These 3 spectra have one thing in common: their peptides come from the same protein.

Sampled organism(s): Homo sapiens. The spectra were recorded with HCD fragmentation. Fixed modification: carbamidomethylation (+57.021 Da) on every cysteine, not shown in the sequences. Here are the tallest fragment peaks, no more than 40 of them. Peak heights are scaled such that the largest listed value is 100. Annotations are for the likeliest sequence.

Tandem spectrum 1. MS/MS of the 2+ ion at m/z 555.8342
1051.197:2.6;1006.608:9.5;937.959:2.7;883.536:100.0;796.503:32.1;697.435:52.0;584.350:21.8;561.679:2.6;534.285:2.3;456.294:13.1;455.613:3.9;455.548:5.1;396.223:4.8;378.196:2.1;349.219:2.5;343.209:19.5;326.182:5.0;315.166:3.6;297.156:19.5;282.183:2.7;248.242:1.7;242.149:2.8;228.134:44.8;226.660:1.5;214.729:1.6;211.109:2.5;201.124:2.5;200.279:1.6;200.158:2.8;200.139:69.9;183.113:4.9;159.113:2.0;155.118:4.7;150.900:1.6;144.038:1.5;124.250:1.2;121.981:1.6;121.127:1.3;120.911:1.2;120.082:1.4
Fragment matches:
m/z 343.209: y3 +PAR
m/z 456.294: y4 +L
m/z 584.350: y5 +Q
m/z 697.435: y6 +L
m/z 349.219: y6 2+
m/z 796.503: y7 +V
m/z 883.536: y8 +S
m/z 228.134: b2 +NL
m/z 315.166: b3 +S
m/z 326.182: y3-NH3
m/z 211.109: b2-NH3
m/z 297.156: b3-H2O
m/z 396.223: b4-H2O
m/z 200.139: a2
m/z 183.113: int. LS-H2O
m/z 201.124: int. LS
m/z 242.149: int. LQ
m/z 282.183: int. LPA
What it could be:
- NLSVLQLPAR	near certain, 99%

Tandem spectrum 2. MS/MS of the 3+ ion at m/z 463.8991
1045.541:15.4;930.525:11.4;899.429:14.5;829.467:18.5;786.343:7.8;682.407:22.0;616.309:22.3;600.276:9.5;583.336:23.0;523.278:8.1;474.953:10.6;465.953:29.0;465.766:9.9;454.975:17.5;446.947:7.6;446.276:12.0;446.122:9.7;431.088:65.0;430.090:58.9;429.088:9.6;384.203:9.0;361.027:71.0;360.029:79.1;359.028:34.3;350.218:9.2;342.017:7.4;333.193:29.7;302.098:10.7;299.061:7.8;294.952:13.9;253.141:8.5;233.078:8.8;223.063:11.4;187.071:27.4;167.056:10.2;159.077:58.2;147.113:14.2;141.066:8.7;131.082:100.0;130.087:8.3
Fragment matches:
m/z 147.113: y1 +K
m/z 333.193: y2 +W
m/z 446.276: y3 +I
m/z 583.336: y4 +H
m/z 682.407: y5 +V
m/z 829.467: y6 +F
m/z 930.525: y7 +T
m/z 465.766: y7 2+
m/z 1045.541: y8 +D
m/z 523.278: y8 2+
m/z 616.309: y10 2+ +GE
m/z 159.077: b2 +SA
m/z 130.087: y1-NH3
m/z 141.066: b2-H2O
m/z 131.082: a2
m/z 302.098: int. GED
m/z 350.218: int. VHI
m/z 384.203: int. FVH
What it could be:
- SAGEDTFVHIWK	near certain, 99%

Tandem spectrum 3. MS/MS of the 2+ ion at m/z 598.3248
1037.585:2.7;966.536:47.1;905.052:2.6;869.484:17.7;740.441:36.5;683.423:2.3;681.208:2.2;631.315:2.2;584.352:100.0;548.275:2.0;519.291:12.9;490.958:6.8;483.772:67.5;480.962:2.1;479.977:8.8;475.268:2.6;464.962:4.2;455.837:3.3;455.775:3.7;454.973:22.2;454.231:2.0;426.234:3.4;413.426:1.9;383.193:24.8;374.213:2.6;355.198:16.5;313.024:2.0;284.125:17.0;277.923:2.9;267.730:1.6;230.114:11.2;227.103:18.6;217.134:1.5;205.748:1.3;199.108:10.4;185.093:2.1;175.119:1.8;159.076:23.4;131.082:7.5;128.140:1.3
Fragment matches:
m/z 175.119: y1 +R
m/z 374.213: y3 +AQ
m/z 584.352: y5 +PL
m/z 683.423: y6 +V
m/z 740.441: y7 +G
m/z 869.484: y8 +E
m/z 966.536: y9 +P
m/z 483.772: y9 2+
m/z 519.291: y10 2+ +A
m/z 159.076: b2 +SA
m/z 230.114: b3 +A
m/z 131.082: a2
m/z 199.108: int. PE-CO
m/z 227.103: int. PE
m/z 284.125: int. PEG
m/z 383.193: int. PEGV
What it could be:
- SAAPEGVPLAQR	near certain, 99%

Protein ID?
WD repeat-containing protein 54 (WDR54, Q9H977).

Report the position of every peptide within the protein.
NLSVLQLPAR (20-29), SAAPEGVPLAQR (46-57), SAGEDTFVHIWK (269-280).

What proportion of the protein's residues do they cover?
34 of 334 residues; coverage 10%.